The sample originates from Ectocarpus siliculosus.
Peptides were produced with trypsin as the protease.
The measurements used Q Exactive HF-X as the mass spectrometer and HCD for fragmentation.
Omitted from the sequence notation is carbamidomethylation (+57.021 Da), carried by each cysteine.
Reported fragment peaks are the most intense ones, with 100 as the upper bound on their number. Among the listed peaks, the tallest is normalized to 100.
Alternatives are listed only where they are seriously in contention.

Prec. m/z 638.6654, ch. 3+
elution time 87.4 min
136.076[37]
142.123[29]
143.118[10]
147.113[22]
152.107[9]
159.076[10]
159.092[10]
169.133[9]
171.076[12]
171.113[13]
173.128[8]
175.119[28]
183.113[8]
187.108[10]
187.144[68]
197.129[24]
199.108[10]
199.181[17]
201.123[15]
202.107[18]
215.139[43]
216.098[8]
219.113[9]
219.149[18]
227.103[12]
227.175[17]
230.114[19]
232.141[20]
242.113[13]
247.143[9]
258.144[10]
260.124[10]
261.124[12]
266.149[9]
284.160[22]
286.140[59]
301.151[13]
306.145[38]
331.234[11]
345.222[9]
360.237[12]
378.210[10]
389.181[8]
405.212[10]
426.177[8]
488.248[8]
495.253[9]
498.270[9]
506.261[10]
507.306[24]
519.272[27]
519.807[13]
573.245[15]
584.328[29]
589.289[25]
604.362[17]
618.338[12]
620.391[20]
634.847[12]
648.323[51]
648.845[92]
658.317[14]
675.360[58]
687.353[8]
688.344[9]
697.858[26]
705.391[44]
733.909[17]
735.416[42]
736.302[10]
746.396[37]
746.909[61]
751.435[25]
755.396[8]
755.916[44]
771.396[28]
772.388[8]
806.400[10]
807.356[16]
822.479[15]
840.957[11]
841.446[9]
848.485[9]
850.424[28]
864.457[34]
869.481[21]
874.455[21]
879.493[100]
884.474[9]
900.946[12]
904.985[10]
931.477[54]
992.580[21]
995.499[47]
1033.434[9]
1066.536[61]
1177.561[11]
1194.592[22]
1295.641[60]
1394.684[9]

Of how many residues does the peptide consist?
Residue count: 17.

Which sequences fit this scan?
ITSAFVTQAMEDIFKGR
ID confidence: near certain, 99%
Lower-ranked matches: none

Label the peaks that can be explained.
y1 175.119
a2 187.144
b2-18 197.129
b2 215.139
y2 232.141
internal-TSA-18 242.113
internal-TSA 260.124
b3-18 284.160
internal-TQA 301.151
internal-SAF 306.145
y3 360.237
internal-SAFV 405.212
y4 507.306
y10-17^2+ 589.289
y5 620.391
y11^2+ 648.323
y12^2+ 697.858
y6 735.416
y13^2+ 771.396
y15^2+ 850.424
y7 864.457
y16^2+ 900.946
y8 995.499
y9 1066.536
y10-17 1177.561
y10 1194.592
y11 1295.641

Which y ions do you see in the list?
y1, y2, y3, y4, y5, y6, y7, y8, y9, y10, y11, y12, y13, y15 and y16.

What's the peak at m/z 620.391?
You are looking at y5 at m/z 620.391, which corresponds to the last 5 residues (IFKGR), charge 1+.

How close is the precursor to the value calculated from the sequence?
Since the calculated m/z is 638.6645, the error works out to +1.4 ppm.